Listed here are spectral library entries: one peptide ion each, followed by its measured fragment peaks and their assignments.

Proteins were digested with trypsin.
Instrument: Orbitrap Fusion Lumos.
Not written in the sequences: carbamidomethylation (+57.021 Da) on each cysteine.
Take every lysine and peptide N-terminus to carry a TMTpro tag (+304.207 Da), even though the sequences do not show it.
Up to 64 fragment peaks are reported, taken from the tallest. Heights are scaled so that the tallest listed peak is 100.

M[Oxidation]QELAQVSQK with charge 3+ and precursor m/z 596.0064
110.071/7
216.097/9 "int. SQ"
226.811/6
226.827/18
230.170/7
233.179/3
241.082/4
258.107/4 "int. QE"
281.188/7
281.681/6 "y2-NH3²⁺"
282.661/4
305.215/9 "cleaved tag"
315.166/4 "int. QVS"
325.196/6 "y3-NH3²⁺"
329.182/4
333.709/4 "y3²⁺"
347.182/17
355.179/17
376.251/4
379.207/5
388.290/7
403.723/5
411.720/10
436.255/21
450.319/6
451.320/74 "y1"
452.249/8 "b1"
475.004/4
479.233/14
489.336/5
522.357/3
560.805/3
562.351/20 "y2-NH3"
564.320/17
564.789/3
579.378/27 "y2"
580.307/5 "b2"
580.371/4
602.418/5
648.401/4 "y3-H2O"
649.389/7 "y3-NH3"
665.361/5
666.410/75 "y3"
680.359/4
692.354/6
693.355/100
703.466/5
707.353/5
709.351/31 "b3"
745.403/3
765.478/18 "y4"
778.448/3
793.441/3
806.439/35
819.398/4
820.402/5
822.432/11 "b4"
876.510/8 "y5-NH3"
877.470/8
893.462/12
894.486/3
957.458/4
964.451/3
1021.530/31 "b6"
Conf.: almost certain

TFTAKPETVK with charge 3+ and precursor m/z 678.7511
226.822/32
230.170/23
233.181/7
294.693/10
305.214/20 "cleaved tag"
323.225/6
388.287/17
406.262/13 "b1"
436.750/6
437.249/14
451.320/54 "y1"
553.331/8 "b2"
565.364/9
572.826/8
573.328/14
579.362/34 "b5²⁺"
588.378/17
629.872/15
642.893/13
643.395/14
651.436/14 "y3"
654.376/11 "b3"
672.725/12
722.410/7
723.411/9
725.414/14 "b4"
741.462/6 "y8²⁺"
742.444/8
742.936/8 "b8²⁺"
775.462/7
777.948/5
800.448/6
800.947/12
814.996/9 "y9²⁺"
859.524/4 "y5-H2O"
865.518/12
874.497/6
877.530/78 "y5"
936.535/26
937.053/100
938.035/43
939.045/56
940.057/88
996.583/17
1000.589/5
1001.597/7
1002.599/15
1145.644/5
1146.654/5
1157.715/6 "b5"
1231.748/5
1257.724/6
1258.728/8
1259.738/8
1416.823/9
1444.807/9
1445.807/12
1711.963/30
1714.942/7
1719.975/10
1721.978/9
1724.006/22
1724.982/12
1725.999/15
Conf.: almost certain